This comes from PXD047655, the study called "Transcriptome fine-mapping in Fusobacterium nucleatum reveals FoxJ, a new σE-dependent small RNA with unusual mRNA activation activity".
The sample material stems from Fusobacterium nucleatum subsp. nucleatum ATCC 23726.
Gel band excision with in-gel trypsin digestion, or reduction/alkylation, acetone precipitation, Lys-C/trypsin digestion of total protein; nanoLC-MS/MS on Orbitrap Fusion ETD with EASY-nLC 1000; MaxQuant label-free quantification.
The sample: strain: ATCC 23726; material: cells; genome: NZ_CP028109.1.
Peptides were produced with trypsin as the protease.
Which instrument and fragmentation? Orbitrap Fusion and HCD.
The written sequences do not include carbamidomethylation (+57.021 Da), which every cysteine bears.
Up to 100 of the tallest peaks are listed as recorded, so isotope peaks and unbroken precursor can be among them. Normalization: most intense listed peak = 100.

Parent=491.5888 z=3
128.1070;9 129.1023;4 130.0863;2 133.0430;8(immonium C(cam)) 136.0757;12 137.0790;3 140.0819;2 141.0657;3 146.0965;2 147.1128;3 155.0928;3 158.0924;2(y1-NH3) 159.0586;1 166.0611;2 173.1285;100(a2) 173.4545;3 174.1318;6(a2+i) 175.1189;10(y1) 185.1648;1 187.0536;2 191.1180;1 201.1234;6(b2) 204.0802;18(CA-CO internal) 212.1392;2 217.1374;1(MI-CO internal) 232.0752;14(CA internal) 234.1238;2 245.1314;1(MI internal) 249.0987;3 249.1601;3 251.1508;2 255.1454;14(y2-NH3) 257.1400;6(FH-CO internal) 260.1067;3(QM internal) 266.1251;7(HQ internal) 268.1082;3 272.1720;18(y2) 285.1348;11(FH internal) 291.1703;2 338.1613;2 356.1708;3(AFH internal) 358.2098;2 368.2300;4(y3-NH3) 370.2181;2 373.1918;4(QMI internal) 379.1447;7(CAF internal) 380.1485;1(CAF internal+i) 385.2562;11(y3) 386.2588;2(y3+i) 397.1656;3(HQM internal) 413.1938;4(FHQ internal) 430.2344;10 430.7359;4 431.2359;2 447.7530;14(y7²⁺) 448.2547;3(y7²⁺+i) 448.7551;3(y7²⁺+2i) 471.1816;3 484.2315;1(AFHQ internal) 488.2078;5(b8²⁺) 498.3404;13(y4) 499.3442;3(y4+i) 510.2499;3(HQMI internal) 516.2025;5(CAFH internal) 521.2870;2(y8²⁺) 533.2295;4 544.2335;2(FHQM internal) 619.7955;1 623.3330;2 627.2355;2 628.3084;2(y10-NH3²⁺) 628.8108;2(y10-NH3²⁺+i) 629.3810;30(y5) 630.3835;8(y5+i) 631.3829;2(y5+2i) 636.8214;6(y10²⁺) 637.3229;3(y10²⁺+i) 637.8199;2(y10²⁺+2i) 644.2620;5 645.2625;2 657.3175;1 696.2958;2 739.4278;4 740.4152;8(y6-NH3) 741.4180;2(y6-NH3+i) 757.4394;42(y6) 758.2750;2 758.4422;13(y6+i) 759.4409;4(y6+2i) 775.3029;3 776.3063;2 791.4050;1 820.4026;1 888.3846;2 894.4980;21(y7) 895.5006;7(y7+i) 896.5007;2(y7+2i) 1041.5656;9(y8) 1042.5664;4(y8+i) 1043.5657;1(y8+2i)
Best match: SICAFHQMILPR, probability 0.99
Mods: only the fixed ones; Theoretical neutral mass: 1471.7428 Da; Precursor error: +1.2 ppm; Intensity explained: 79%; Bond coverage: 9 of 11; Taxon: Fusobacterium nucleatum; Stretches of unproven order: S1-I2, C3-A4